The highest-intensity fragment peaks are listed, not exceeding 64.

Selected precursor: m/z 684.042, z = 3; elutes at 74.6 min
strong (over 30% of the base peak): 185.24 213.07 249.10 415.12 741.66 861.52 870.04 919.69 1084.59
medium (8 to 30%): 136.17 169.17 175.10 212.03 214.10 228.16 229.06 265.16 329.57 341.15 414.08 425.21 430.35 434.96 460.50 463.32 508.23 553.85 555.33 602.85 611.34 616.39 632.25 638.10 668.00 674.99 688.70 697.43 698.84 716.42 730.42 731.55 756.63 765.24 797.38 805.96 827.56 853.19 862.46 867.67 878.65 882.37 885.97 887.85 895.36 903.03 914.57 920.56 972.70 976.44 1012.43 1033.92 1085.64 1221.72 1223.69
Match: VLVQEFIHGISPNDAAALR
Est. probability: 99%
PTMs: none
Calculated monoisotopic mass: 2049.1007 Da
Matched intensity: 46%
Backbone bonds with an ion: 14 of 18
Order not fixed by the main ion series: V1-L2, G9-I10, D14-A15
Peak annotations: 185.24 [a2], 919.69 [y17++], 213.07 [b2], 870.04 [y16++], 1084.59 [y11], 741.66 [y14++], 1221.72 [y12], 914.57 [y9], 827.56 [y8], 1085.64 [y11 iso1], 611.34 [y12++], 668.00 [y13++], 616.39 [y6], 1223.69 [b11], 430.35 [y4], 716.42 [b6], 175.10 [y1], 730.42 [y7], 882.37 [b17++], 805.96 [y15++]

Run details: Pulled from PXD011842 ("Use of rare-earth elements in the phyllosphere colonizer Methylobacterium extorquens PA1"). The sample derives from Methylorubrum extorquens PA1. Conditions of this sample: strain: PA1; material: bacterial cells. Protease used: trypsin. Recorded with HCD fragmentation (instrument: Orbitrap Fusion). Fragment m/z values are accurate only to about 0.5.